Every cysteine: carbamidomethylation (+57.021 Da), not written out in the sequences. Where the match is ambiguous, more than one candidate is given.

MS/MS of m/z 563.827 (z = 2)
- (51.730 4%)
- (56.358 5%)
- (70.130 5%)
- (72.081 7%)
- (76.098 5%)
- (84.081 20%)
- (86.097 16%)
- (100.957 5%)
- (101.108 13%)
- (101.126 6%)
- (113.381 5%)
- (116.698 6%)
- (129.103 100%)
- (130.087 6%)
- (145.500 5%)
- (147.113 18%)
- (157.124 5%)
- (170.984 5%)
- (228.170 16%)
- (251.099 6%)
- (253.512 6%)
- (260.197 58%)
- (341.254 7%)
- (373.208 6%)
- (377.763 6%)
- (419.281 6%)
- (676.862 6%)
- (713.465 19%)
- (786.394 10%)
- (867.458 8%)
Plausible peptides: {"KVLGPEGADIK": "90%"}
Mods: none
Formula: C50H87N13O16
Theoretical neutral mass: 1125.6394 Da
Intensity explained: 72%
Cleavages seen: 4 of 10
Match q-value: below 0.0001
Protein match: Pyruvate kinase (CNAG_01820, J9VX99)
Neutral mass: 1125.639 Da
Order taken from the database: K1-V2, G4-D9
Fragment ions: 72.081 (imm V), 84.081 (imm K-NH3), 86.097 (imm L/I), 101.108 (a1), 129.103 (y1-H2O), 130.087 (y1-NH3), 147.113 (y1), 228.170 (b2), 260.197 (y2), 341.254 (b3), 786.394 (y8), 867.458 (b9)

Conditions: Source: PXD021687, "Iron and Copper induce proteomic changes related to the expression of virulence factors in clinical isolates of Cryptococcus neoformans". The biological material was derived from Cryptococcus neoformans VNI. Recorded for this sample: strain: clinical isolate 2807 (VNI); material: cytoplasmic protein extract of yeast cells; medium: minimal medium. Protein cleavage by trypsin. Mass spectrometer: Q Exactive HF.